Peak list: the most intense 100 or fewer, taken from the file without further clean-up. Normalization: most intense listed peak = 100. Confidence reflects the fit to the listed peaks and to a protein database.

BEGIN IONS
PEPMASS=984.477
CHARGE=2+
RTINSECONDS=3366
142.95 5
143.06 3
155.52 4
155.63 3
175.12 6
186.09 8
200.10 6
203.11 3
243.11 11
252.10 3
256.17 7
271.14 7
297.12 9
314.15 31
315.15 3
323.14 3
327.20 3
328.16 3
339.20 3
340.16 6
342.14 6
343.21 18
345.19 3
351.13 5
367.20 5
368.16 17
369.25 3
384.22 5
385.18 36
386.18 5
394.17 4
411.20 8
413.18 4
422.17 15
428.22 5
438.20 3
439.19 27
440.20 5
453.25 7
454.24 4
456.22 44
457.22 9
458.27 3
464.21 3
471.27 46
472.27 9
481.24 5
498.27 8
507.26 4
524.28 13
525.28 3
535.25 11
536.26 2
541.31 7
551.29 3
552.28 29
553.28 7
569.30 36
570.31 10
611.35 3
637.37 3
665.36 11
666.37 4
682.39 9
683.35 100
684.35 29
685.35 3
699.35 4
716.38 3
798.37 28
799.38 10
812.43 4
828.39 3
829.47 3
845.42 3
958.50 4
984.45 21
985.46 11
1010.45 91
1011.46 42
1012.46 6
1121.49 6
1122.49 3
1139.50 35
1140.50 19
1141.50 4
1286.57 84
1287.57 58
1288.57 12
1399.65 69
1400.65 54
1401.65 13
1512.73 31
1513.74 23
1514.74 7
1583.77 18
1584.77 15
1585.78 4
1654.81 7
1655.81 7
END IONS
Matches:
#1 ANQAAIIFEPDDPDQPAR - very strong
Mods: none; Theoretical neutral mass: 1966.9385 Da; Intensity explained: 86%; Backbone bonds with an ion: 13 of 17; Organism: Paracoccus denitrificans; Neutral mass: 1966.939 Da; Stretches of unproven order: A1-N2, P10-D11, P13-D14, P16-A17
Peaks accounted for: 175.12 [y1], 186.09 [b2], 200.10 [internal QA], 243.11 [internal NQ], 256.17 [internal AAI], 271.14 [internal QAA], 297.12 [b3-NH3], 314.15 [b3], 315.15 [b3 iso1], 343.21 [y3], 368.16 [b4-NH3], 369.25 [internal AAII], 384.22 [internal QAAI], 385.18 [b4], 386.18 [b4 iso1], 428.22 [a5], 438.20 [b5-H2O], 439.19 [b5-NH3], 440.20 [b5-NH3 iso1], 454.24 [y4-NH3], 456.22 [b5], 457.22 [b5 iso1], 471.27 [y4], 472.27 [y4 iso1], 541.31 [a6], 551.29 [b6-H2O], 552.28 [b6-NH3], 553.28 [b6-NH3 iso1], 569.30 [b6], 570.31 [b6 iso1], 665.36 [b7-NH3], 666.37 [b7-NH3 iso1], 682.39 [b7], 683.35 [y6], 684.35 [y6 iso1], 685.35 [y6 iso2], 798.37 [y7], 799.38 [y7 iso1], 812.43 [b8-NH3], 958.50 [b9], 1010.45 [y9], 1011.46 [y9 iso1], 1012.46 [y9 iso2], 1121.49 [y10-H2O], 1122.49 [y10-H2O iso1], 1139.50 [y10], 1140.50 [y10 iso1], 1141.50 [y10 iso2], 1286.57 [y11], 1287.57 [y11 iso1], 1288.57 [y11 iso2], 1399.65 [y12], 1400.65 [y12 iso1], 1401.65 [y12 iso2], 1512.73 [y13], 1513.74 [y13 iso1], 1514.74 [y13 iso2], 1583.77 [y14], 1584.77 [y14 iso1], 1585.78 [y14 iso2], 1654.81 [y15], 1655.81 [y15 iso1]

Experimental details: The analysed material came from Paracoccus denitrificans SD1. Experimental condition: material: cells. The sample was digested using trypsin. The peptide ions were fragmented by HCD; the mass spectrometer was Orbitrap Exploris 480.